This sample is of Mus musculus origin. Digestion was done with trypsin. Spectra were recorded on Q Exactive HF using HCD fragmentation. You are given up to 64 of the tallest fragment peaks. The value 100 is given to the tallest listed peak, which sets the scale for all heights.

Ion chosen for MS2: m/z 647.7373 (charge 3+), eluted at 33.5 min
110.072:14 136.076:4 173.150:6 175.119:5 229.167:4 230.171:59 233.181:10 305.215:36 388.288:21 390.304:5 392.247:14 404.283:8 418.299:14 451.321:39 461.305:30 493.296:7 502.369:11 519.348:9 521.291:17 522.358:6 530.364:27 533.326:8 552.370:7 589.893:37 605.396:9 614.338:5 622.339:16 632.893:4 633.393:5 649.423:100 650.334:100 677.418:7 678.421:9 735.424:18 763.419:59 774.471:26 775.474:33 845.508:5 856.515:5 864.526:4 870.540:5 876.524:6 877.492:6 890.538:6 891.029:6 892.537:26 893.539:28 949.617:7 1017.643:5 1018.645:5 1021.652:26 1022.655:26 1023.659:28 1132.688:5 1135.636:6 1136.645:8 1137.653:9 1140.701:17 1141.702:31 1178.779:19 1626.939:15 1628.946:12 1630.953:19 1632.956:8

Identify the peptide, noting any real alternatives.
[TMTpro]-SEEIPK[TMTpro]PTK[TMTpro]
Estimated confidence: 99%
Close rivals: none found

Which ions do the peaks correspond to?
649.423 (y3), 650.334 (b3), 763.419 (b4), 451.321 (y1), 589.893 (y5++), 305.215 (cleaved tag), 775.474 (y8++), 1178.779 (y5), 735.424 (a4), 521.291 (b2), 622.339 (a3), 392.247 (b1), 493.296 (a2), 552.370 (y2)

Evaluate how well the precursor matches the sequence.
The deviation from the calculated m/z of 647.7327 is +7.0 ppm.

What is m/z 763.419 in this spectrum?
mz=763.419; ion=b4; description=the first 4 residues (SEEI), charge 1+